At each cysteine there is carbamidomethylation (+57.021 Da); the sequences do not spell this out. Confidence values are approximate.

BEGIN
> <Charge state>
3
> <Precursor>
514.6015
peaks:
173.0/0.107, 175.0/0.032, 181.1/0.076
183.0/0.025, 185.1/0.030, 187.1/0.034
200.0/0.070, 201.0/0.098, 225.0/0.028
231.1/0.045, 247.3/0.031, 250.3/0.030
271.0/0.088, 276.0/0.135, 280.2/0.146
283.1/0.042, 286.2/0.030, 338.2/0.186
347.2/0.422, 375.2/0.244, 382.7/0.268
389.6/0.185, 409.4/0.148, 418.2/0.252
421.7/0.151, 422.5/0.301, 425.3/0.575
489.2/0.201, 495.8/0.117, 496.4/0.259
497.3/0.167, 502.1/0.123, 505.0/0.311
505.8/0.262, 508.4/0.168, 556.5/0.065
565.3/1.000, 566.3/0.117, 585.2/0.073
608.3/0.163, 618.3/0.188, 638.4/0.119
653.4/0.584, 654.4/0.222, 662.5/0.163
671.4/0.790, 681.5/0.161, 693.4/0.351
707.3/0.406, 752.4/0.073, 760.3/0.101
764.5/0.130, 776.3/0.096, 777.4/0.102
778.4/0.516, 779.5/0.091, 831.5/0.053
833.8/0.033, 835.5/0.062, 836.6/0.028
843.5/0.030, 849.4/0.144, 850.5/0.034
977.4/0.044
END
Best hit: SLYDEVAAQGEVVR[Label:13C(6)]
Confidence in the match: 0.99
Also possible: none in contention
PTMs: a heavy SILAC label on R14
Molecular formula: C60[13C]6H106N18O24
Error: -0.1 ppm
Explained intensity: 60%
Bonds covered: 9 of 13
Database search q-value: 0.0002
Protein's organism: Homo sapiens
Annotated peaks:
- a2, 173.0
- y1, 181.1
- b2, 201.0
- y2, 280.2
- y6++, 347.2
- y7++, 382.7
- b7++, 389.6
- y8++, 418.2
- b8++, 425.3
- b9++, 489.2
- y4, 508.4
- y5, 565.3
- y5 M+1, 566.3
- b5, 608.3
- y12-H2O++, 662.5
- y12++, 671.4
- b13++, 681.5
- y6, 693.4
- b6, 707.3
- y7, 764.5
- b7, 778.4
- b7 M+1, 779.5
- b8-H2O, 831.5
- y8, 835.5
- y8 M+1, 836.6
- b8, 849.4
- b8 M+1, 850.5
- b9, 977.4

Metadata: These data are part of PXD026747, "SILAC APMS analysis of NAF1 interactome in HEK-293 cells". Sample: Homo sapiens. Sample details: strain: Flp-In T-REx 293; material: cells; time: 3 h induction. Enzymatic digestion was performed using trypsin. What were the spectra measured on? LTQ Orbitrap Elite. MS2 resolution: low (0.5 m/z tolerance).